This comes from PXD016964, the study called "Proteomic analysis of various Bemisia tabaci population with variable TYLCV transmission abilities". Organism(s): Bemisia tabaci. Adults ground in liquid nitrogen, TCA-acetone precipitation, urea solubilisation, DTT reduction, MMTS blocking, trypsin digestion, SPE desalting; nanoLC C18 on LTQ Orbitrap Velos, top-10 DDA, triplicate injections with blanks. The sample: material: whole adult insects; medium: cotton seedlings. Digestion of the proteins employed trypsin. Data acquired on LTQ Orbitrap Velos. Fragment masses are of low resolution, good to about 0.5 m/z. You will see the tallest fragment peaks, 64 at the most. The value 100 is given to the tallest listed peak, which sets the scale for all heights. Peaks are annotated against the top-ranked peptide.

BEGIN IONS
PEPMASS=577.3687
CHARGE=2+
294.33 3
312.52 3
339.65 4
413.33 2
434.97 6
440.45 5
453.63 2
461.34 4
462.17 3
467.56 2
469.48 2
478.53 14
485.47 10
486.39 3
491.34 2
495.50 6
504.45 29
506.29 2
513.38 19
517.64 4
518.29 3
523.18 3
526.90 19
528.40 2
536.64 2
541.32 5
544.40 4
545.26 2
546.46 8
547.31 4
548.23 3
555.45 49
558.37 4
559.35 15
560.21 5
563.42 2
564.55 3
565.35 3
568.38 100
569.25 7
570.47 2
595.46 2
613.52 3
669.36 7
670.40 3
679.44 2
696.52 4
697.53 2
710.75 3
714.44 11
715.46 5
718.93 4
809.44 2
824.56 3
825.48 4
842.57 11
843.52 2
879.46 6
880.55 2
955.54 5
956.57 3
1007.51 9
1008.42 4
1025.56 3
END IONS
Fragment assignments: 478.53 y8++ | 485.47 y4+ | 486.39 y4+ isotope | 504.45 b9++ | 523.18 b5-H2O+ | 526.90 y9++ | 541.32 b5+ | 568.38 precursor-H2O++ | 595.46 y5-H2O+ | 613.52 y5+ | 669.36 b6+ | 670.40 b6+ isotope | 696.52 y6-H2O+ | 714.44 y6+ | 715.46 y6+ isotope | 824.56 y7-H2O+ | 825.48 y7-NH3+ | 842.57 y7+ | 843.52 y7+ isotope | 879.46 b8+ | 880.55 b8+ isotope | 955.54 y8+ | 956.57 y8+ isotope | 1007.51 b9+ | 1008.42 b9+ isotope
Peptide: TPIQTKPLKK
P(correct): 99%
Other candidates: none
Elemental formula: C53H96N14O14
Monoisotopic mass: 1152.7230 Da
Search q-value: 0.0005
Protein match: Ig-like domain-containing protein (BEMITA_LOCUS3583, A0A9P0EYA0)
Protein positions: 1358-1367
Observed mass: 1152.723 Da
Order not fixed by the main ion series: P7-L8